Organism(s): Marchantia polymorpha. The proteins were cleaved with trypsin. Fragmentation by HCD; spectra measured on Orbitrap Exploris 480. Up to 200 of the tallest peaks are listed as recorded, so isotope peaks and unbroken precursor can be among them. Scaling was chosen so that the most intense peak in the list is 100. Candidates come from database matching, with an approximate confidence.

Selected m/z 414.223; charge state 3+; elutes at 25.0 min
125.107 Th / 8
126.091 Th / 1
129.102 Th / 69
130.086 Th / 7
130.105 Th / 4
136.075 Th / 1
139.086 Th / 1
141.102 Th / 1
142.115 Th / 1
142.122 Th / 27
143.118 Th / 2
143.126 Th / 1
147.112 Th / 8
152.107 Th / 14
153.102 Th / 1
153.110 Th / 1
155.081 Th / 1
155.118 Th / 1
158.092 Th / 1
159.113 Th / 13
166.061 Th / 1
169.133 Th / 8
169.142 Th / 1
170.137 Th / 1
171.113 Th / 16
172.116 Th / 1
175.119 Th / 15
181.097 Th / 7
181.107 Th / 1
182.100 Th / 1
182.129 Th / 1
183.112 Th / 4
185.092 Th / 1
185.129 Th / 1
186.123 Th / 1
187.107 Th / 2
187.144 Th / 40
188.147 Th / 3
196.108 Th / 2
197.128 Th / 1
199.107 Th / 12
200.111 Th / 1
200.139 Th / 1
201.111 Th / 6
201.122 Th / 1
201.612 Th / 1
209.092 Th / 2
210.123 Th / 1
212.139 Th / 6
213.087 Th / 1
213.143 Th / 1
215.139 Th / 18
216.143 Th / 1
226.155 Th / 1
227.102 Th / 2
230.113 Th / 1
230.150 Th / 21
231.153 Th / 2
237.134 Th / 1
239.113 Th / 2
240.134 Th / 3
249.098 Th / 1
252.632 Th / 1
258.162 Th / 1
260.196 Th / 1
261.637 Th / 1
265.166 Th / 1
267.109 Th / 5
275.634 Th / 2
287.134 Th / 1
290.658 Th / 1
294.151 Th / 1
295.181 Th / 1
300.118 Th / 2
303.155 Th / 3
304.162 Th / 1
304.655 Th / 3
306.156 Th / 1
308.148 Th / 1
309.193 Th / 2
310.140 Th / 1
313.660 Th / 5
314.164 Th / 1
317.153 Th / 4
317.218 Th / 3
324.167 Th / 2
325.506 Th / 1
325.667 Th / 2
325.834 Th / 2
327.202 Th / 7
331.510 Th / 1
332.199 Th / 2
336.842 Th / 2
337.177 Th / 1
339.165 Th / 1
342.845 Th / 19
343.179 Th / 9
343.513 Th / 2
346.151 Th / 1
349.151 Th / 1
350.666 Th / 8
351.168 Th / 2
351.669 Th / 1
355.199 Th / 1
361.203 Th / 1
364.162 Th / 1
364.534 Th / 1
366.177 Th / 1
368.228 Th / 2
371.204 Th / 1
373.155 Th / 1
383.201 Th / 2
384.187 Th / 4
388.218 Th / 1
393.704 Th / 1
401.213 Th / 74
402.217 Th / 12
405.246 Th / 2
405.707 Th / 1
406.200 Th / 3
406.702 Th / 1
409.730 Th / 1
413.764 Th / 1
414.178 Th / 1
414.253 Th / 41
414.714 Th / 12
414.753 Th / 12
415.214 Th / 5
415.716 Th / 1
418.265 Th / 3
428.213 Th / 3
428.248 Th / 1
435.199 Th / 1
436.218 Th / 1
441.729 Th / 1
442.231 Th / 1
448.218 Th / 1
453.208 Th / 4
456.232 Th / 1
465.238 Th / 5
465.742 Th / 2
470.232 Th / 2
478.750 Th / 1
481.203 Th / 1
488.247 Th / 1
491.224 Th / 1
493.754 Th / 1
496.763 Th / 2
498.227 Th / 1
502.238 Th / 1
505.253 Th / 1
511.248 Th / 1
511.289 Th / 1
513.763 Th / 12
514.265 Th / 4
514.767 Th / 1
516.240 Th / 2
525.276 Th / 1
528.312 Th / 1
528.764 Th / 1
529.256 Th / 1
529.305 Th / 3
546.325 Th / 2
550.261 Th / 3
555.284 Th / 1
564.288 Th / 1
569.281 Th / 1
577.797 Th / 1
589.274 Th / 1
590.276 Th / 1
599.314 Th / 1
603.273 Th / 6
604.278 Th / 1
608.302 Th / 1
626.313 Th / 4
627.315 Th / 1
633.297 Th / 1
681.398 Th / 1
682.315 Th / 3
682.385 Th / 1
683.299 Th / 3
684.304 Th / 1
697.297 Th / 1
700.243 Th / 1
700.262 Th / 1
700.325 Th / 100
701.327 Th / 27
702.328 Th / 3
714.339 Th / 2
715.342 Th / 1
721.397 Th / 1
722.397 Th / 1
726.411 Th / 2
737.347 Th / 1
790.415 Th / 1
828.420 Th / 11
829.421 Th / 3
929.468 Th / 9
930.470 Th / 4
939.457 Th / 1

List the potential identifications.
LTPTKPSDPER
Probability correct: 99%

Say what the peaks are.
175.119 y1
401.213 y3
201.111 y3^2
516.240 y4
603.273 y5
700.325 y6
350.666 y6^2
828.420 y7
929.468 y8
465.238 y8^2
513.763 y9^2
342.845 y9^3
564.288 y10^2
215.139 b2
158.092 y1-NH3
287.134 y2-NH3
383.201 y3-H2O
384.187 y3-NH3
498.227 y4-H2O
682.315 y6-H2O
683.299 y6-NH3
405.707 y7-H2O^2
406.200 y7-NH3^2
456.232 y8-H2O^2
505.253 y9-NH3^2
555.284 y10-H2O^2
197.128 b2-H2O
187.144 a2
171.113 TP-CO internal
181.097 TP-H2O internal
185.092 PS internal
199.107 TP internal
209.092 PE-H2O internal
212.139 TK-H2O internal
213.087 DP internal
226.155 KP internal
227.102 PE internal
230.150 TK internal
300.118 PSD internal
309.193 PTK-H2O internal
327.202 PTK internal
428.213 KPSD internal
428.248 TPTK internal
511.289 PTKPS internal
626.313 PTKPSD internal
172.116 TP-CO internal isotope
182.100 TP-H2O internal isotope
188.147 a2 isotope
200.111 TP internal isotope
201.612 y3^2 isotope
213.143 TK-H2O internal isotope
216.143 b2 isotope
231.153 TK internal isotope
343.179 y9^3 isotope
343.513 y9^3 2nd isotope
351.168 y6^2 isotope
351.669 y6^2 2nd isotope
402.217 y3 isotope
406.702 y7-NH3^2 isotope
465.742 y8^2 isotope
514.265 y9^2 isotope
514.767 y9^2 2nd isotope
604.278 y5 isotope
627.315 PTKPSD internal isotope
684.304 y6-NH3 isotope
701.327 y6 isotope
702.328 y6 2nd isotope
829.421 y7 isotope
930.470 y8 isotope
Probably co-isolated: SVHEPM(+15.99)QTGLK, 3+, precursor 414.88. Ions: y1 147.112, b2 187.107, y2 260.196, y3 317.218, b3 324.167, y4 418.265, b4 453.208, y5 546.325, b5 550.261, b6 697.297, y7 790.415